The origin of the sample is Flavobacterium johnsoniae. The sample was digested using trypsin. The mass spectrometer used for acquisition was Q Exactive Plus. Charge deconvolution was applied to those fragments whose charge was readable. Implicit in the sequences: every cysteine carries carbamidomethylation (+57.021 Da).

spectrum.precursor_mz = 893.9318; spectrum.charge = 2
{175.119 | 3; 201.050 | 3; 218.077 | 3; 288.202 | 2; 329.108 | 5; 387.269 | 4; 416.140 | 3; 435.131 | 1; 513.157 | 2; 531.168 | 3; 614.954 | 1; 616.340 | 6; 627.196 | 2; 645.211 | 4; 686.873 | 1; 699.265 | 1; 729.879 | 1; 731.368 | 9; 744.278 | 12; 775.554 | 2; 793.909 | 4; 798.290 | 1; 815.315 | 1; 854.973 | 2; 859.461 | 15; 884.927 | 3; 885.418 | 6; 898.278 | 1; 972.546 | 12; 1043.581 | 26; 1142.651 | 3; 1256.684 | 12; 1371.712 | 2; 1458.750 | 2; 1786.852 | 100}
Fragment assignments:
175.119: y_1
288.202: y_2
387.269: y_3
616.340: y_5
731.368: y_6
859.461: y_7
972.546: y_8
1043.581: y_9
1142.651: y_10
1256.684: y_11
1371.712: y_12
1458.750: y_13
729.879: y_13++
793.909: y_14++
201.050: b_2
329.108: b_3
416.140: b_4
531.168: b_5
645.211: b_6
744.278: b_7
815.315: b_8
513.157: b_5-H2O
627.196: b_6-H2O
798.290: b_8-NH3
884.927: prec-H2O++
885.418: prec-NH3++
1786.852: prec
Leading candidate: [Formyl]-GDQSDNVALKDNDVIR 0.85; something else 0.15
Formula: C72H119N23O30
Calculated mass: 1785.8493 Da
Mass error: -0.2 ppm
Backbone bonds with an ion: 13 of 15
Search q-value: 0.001
From protein: Polysaccharide export protein (Fjoh_0353, A5FN31)
Residues: 297-312